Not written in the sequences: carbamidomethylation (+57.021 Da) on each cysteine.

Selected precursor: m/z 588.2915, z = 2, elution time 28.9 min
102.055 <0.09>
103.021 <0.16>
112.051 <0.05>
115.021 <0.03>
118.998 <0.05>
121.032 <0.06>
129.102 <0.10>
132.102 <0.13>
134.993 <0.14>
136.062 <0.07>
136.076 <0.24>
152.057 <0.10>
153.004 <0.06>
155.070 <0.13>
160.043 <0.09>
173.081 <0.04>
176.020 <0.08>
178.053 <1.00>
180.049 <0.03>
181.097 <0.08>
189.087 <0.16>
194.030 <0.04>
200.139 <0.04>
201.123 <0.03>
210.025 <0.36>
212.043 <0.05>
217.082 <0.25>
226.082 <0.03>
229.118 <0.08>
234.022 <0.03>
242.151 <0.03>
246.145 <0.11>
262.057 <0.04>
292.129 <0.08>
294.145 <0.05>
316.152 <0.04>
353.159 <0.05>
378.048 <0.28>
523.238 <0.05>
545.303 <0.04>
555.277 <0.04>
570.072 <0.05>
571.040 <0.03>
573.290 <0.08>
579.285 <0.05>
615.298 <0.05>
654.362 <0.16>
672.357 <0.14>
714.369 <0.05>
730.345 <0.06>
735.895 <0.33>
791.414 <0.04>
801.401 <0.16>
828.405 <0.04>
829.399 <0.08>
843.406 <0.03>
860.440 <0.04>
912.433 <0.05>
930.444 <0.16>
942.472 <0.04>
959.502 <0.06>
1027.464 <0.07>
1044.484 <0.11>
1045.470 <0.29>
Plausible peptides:
* SEVKEVEENI [99%]
Monoisotopic mass: 1174.5717 Da
Mass error: -2.8 ppm
Intensity explained: 28%
Cleavages seen: 7 of 9
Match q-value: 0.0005
Protein match: Keratin, type I cytoskeletal 20 (KRT20, P35900)
Residues: 415-424
Species: Homo sapiens
Order taken from the database: S1-E2, K4-E5
Ions assigned:
mz,ion
102.055,E immonium
132.102,y1
189.087,a2
217.082,b2
229.118,y2-NH3
246.145,y2
316.152,b3
555.277,b5-H2O
573.290,b5
579.285,precursor-H2O++
672.357,b6
801.401,b7
843.406,y7-NH3
860.440,y7
912.433,b8-H2O
930.444,b8
942.472,y8-NH3
959.502,y8
1027.464,b9-NH3
1044.484,b9

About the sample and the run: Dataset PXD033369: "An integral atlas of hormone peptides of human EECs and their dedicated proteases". The sample was prepared from Homo sapiens. The sample: genotype: CPE knockout. For digestion, trypsin was used. Run on Orbitrap Exploris 480.